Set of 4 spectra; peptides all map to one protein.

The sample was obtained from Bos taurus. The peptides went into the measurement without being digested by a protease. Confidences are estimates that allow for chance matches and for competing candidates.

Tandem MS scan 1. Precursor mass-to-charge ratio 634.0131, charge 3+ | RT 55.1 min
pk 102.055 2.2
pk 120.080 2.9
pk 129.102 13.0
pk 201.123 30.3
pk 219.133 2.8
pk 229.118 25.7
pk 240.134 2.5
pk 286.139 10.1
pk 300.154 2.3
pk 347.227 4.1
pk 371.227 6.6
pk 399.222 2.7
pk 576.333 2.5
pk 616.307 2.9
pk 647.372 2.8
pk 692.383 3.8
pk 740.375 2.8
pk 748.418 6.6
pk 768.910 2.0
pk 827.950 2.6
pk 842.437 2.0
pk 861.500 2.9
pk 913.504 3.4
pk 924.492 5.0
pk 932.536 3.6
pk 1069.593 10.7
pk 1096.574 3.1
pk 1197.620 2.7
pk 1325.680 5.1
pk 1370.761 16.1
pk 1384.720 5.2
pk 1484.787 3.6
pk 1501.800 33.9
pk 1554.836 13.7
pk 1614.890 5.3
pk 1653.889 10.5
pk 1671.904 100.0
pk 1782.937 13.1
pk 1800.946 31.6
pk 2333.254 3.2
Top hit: VEGLMTTVHAITATQKTV
Reliability: almost certain, 99%
Next best: none close
Ions assigned:
pk 102.055 2.2 Imm-E
pk 120.080 2.9 ?
pk 129.102 13.0 ?
pk 201.123 30.3 a2
pk 219.133 2.8 y2
pk 229.118 25.7 b2
pk 240.134 2.5 ?
pk 286.139 10.1 b3
pk 300.154 2.3 internal-EGL
pk 347.227 4.1 y3
pk 371.227 6.6 a4
pk 399.222 2.7 b4
pk 576.333 2.5 y5
pk 616.307 2.9 ?
pk 647.372 2.8 y6
pk 692.383 3.8 ?
pk 740.375 2.8 ?
pk 748.418 6.6 y7
pk 768.910 2.0 ?
pk 827.950 2.6 y16-NH3^2
pk 842.437 2.0 ?
pk 861.500 2.9 y8
pk 913.504 3.4 ?
pk 924.492 5.0 ?
pk 932.536 3.6 y9
pk 1069.593 10.7 y10
pk 1096.574 3.1 ?
pk 1197.620 2.7 ?
pk 1325.680 5.1 ?
pk 1370.761 16.1 y13
pk 1384.720 5.2 ?
pk 1484.787 3.6 ?
pk 1501.800 33.9 y14
pk 1554.836 13.7 ?
pk 1614.890 5.3 y15
pk 1653.889 10.5 y16-H2O
pk 1671.904 100.0 y16
pk 1782.937 13.1 b17
pk 1800.946 31.6 y17
pk 2333.254 3.2 ?

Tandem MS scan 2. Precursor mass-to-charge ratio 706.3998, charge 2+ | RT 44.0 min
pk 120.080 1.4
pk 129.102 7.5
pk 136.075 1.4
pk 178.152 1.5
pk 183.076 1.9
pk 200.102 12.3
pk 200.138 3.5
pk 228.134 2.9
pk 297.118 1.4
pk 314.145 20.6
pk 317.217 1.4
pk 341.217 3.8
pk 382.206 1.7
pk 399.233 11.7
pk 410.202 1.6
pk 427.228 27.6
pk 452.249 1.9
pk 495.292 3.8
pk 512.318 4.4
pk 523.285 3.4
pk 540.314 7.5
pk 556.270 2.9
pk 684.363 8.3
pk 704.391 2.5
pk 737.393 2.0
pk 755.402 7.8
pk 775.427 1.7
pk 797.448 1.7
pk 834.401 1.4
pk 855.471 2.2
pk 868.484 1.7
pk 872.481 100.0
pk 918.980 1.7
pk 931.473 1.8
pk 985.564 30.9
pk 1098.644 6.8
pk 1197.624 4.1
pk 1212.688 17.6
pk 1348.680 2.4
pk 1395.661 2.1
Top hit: AQNIIPASTGAAKAV
Reliability: almost certain, 99%
Next best: none close
Ions assigned:
pk 120.080 1.4 ?
pk 129.102 7.5 ?
pk 136.075 1.4 ?
pk 178.152 1.5 ?
pk 183.076 1.9 b2-NH3
pk 200.102 12.3 b2
pk 200.138 3.5 internal-AK
pk 228.134 2.9 internal-NI
pk 297.118 1.4 b3-NH3
pk 314.145 20.6 b3
pk 317.217 1.4 y3
pk 341.217 3.8 internal-NII
pk 382.206 1.7 ?
pk 399.233 11.7 a4
pk 410.202 1.6 b4-NH3
pk 427.228 27.6 b4
pk 452.249 1.9 ?
pk 495.292 3.8 ?
pk 512.318 4.4 a5
pk 523.285 3.4 b5-NH3
pk 540.314 7.5 b5
pk 556.270 2.9 ?
pk 684.363 8.3 ?
pk 704.391 2.5 y8
pk 737.393 2.0 ?
pk 755.402 7.8 ?
pk 775.427 1.7 y9
pk 797.448 1.7 ?
pk 834.401 1.4 ?
pk 855.471 2.2 ?
pk 868.484 1.7 ?
pk 872.481 100.0 y10
pk 918.980 1.7 ?
pk 931.473 1.8 ?
pk 985.564 30.9 y11
pk 1098.644 6.8 y12
pk 1197.624 4.1 ?
pk 1212.688 17.6 y13
pk 1348.680 2.4 ?
pk 1395.661 2.1 ?

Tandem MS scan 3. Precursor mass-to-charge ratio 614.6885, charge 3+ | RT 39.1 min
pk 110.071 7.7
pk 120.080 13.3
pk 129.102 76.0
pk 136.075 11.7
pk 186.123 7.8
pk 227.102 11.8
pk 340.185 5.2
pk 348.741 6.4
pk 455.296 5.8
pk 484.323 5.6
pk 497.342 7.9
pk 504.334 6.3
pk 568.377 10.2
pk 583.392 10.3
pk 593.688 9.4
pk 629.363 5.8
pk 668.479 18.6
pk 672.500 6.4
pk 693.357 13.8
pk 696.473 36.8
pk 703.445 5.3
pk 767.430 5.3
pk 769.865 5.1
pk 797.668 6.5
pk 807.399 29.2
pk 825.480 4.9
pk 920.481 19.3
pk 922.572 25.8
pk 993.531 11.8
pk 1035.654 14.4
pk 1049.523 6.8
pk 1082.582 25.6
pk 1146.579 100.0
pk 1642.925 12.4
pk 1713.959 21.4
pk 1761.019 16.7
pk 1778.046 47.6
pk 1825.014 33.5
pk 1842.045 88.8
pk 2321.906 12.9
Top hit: KAVGKVIPELNGKLTGM[Oxidation]A
Reliability: almost certain, 99%
Next best: none close
Ions assigned:
pk 110.071 7.7 ?
pk 120.080 13.3 ?
pk 129.102 76.0 ?
pk 136.075 11.7 ?
pk 186.123 7.8 ?
pk 227.102 11.8 ?
pk 340.185 5.2 internal-IPE
pk 348.741 6.4 b7^2
pk 455.296 5.8 ?
pk 484.323 5.6 b5
pk 497.342 7.9 ?
pk 504.334 6.3 ?
pk 568.377 10.2 ?
pk 583.392 10.3 b6
pk 593.688 9.4 ?
pk 629.363 5.8 y7-CH4SO
pk 668.479 18.6 a7
pk 672.500 6.4 ?
pk 693.357 13.8 y7
pk 696.473 36.8 b7
pk 703.445 5.3 ?
pk 767.430 5.3 ?
pk 769.865 5.1 ?
pk 797.668 6.5 ?
pk 807.399 29.2 y8
pk 825.480 4.9 ?
pk 920.481 19.3 y9
pk 922.572 25.8 b9
pk 993.531 11.8 ?
pk 1035.654 14.4 b10
pk 1049.523 6.8 y10
pk 1082.582 25.6 y11-CH4SO
pk 1146.579 100.0 y11
pk 1642.925 12.4 y16
pk 1713.959 21.4 y17
pk 1761.019 16.7 ?
pk 1778.046 47.6 ?
pk 1825.014 33.5 ?
pk 1842.045 88.8 p
pk 2321.906 12.9 ?

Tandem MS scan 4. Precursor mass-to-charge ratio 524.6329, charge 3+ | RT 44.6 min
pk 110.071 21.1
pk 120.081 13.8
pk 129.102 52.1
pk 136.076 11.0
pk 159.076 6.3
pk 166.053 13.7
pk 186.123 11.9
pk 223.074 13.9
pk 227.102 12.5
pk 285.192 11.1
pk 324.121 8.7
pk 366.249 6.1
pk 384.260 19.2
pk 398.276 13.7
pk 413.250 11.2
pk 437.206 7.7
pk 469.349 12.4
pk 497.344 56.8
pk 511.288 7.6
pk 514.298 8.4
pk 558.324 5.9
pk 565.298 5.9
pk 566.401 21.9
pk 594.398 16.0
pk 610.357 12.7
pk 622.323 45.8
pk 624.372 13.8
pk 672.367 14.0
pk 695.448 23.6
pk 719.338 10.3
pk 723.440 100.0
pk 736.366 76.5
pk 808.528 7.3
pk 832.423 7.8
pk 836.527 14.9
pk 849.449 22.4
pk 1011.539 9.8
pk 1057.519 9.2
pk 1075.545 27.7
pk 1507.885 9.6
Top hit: VGKVIPELNGKLTGM[Oxidation]
Reliability: almost certain, 99%
Next best: none close
Ions assigned:
pk 110.071 21.1 ?
pk 120.081 13.8 ?
pk 129.102 52.1 a2
pk 136.076 11.0 ?
pk 159.076 6.3 y2-CH4SO
pk 166.053 13.7 y1
pk 186.123 11.9 internal-GK
pk 223.074 13.9 y2
pk 227.102 12.5 internal-PE
pk 285.192 11.1 b3
pk 324.121 8.7 y3
pk 366.249 6.1 b4-H2O
pk 384.260 19.2 b4
pk 398.276 13.7 internal-GKVI
pk 413.250 11.2 internal-LNGK
pk 437.206 7.7 y4
pk 469.349 12.4 a5
pk 497.344 56.8 b5
pk 511.288 7.6 ?
pk 514.298 8.4 ?
pk 558.324 5.9 y6-CH4SO
pk 565.298 5.9 y5
pk 566.401 21.9 a6
pk 594.398 16.0 b6
pk 610.357 12.7 ?
pk 622.323 45.8 y6
pk 624.372 13.8 ?
pk 672.367 14.0 y7-CH4SO
pk 695.448 23.6 a7
pk 719.338 10.3 y7-NH3
pk 723.440 100.0 b7
pk 736.366 76.5 y7
pk 808.528 7.3 a8
pk 832.423 7.8 y8-NH3
pk 836.527 14.9 b8
pk 849.449 22.4 y8
pk 1011.539 9.8 ?
pk 1057.519 9.2 ?
pk 1075.545 27.7 y10
pk 1507.885 9.6 ?

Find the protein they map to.
Glyceraldehyde-3-phosphate dehydrogenase (GAPDH, P10096).

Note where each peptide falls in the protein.
VEGLMTTVHAITATQKTV (169-186), AQNIIPASTGAAKAV (201-215), KAVGKVIPELNGKLTGMA (213-230), VGKVIPELNGKLTGM (215-229).

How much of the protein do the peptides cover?
14%, that is 48 of 333 residues.